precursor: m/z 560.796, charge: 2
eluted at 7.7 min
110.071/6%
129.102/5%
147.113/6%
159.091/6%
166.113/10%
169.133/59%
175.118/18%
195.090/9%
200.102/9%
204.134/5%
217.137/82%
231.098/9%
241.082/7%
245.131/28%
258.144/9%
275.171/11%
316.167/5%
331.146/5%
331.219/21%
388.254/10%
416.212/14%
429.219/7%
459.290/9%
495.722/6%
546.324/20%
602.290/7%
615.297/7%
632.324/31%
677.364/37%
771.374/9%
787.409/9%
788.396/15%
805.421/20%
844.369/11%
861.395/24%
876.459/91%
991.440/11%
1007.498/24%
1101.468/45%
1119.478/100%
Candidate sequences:
1. IMAQMSALQK | 99%
Modified residues: none
Calculated monoisotopic mass: 1119.5780 Da
Cleavages seen: 9 of 9
Stretches of unproven order: none
Fragment matches:
110.071/6% [n/a]
129.102/5% [y1-H2O]
147.113/6% [y1]
159.091/6% [n/a]
166.113/10% [n/a]
169.133/59% [n/a]
175.118/18% [n/a]
195.090/9% [n/a]
200.102/9% [int(AQ)]
204.134/5% [n/a]
217.137/82% [a2]
231.098/9% [n/a]
241.082/7% [n/a]
245.131/28% [b2]
258.144/9% [y2-NH3]
275.171/11% [y2]
316.167/5% [b3]
331.146/5% [n/a]
331.219/21% [n/a]
388.254/10% [y3]
416.212/14% [n/a]
429.219/7% [n/a]
459.290/9% [y4]
495.722/6% [n/a]
546.324/20% [y5]
602.290/7% [n/a]
615.297/7% [n/a]
632.324/31% [n/a]
677.364/37% [y6]
771.374/9% [n/a]
787.409/9% [y7-H2O]
788.396/15% [y7-NH3]
805.421/20% [y7]
844.369/11% [n/a]
861.395/24% [n/a]
876.459/91% [y8]
991.440/11% [n/a]
1007.498/24% [y9]
1101.468/45% [n/a]
1119.478/100% [n/a]

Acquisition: The study provides deep proteomes of cell line models used in SARS-CoV-2 research (Calu-3, Caco-2, ACE2-transfected A549, Vero E6) and follows proteome changes upon SARS-CoV-2 infection of Vero E6 cells. It also builds spectral libraries for DIA and PRM assays of viral proteins. Experimental condition: material: cells. Protease for the digest: trypsin. The spectra were recorded on Orbitrap Fusion Lumos.